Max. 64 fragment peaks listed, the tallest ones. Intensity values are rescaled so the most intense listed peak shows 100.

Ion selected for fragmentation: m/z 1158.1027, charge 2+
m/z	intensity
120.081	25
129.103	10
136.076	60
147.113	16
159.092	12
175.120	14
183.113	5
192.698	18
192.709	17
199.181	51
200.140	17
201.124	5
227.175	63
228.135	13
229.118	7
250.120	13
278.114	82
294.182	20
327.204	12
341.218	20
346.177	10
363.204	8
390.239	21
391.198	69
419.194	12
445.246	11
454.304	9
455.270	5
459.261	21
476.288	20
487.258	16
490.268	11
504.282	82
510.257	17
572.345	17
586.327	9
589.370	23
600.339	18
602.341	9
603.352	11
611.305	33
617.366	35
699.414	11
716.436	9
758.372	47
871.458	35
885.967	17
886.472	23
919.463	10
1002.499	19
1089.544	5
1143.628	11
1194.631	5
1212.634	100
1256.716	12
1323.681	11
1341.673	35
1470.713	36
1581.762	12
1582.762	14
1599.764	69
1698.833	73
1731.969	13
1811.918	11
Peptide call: LIYNIVEEEPLMLFTTDFK (0.99)
Modified residues: none | Chemical formula: C109H167N21O32S | Mass error: +4.4 ppm | Source protein: Protocadherin Fat 2 (FAT2, Q9NYQ8) | Residues: 2203-2221 | Species: Homo sapiens | Neutral mass: 2314.191 Da | Stretches of unproven order: P10-L11, T16-D17
Explained peaks: imm. F 120.081, y(1)-H2O 129.103, imm. Y 136.076, y(1) 147.113, a(2) 199.181, int NI-CO 200.140, int VE-CO 201.124, b(2) 227.175, int NI 228.135, int VE 229.118, int YN-CO 250.120, int YN 278.114, y(2) 294.182, int NIV 327.204, b(3) 390.239, y(3)-H2O 391.198, int PLML 455.270, a(4) 476.288, b(4)-NH3 487.258, int YNIV 490.268, b(4) 504.282, y(4) 510.257, a(5) 589.370, b(5)-NH3 600.339, int PLMLF 602.341, y(5) 611.305, b(5) 617.366, b(6)-NH3 699.414, b(6) 716.436, y(6) 758.372, y(7) 871.458, y(8) 1002.499, y(10)-H2O 1194.631, y(10) 1212.634, y(11) 1341.673, y(12) 1470.713, y(13)-H2O 1581.762, y(13)-H2O M+1 1582.762, y(13) 1599.764, y(14) 1698.833, y(15) 1811.918

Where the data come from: The sample is from Homo sapiens. Sample conditions: material: saliva; clinical group: healthy; fraction: 2. The proteins underwent trypsin digestion. These are HCD spectra.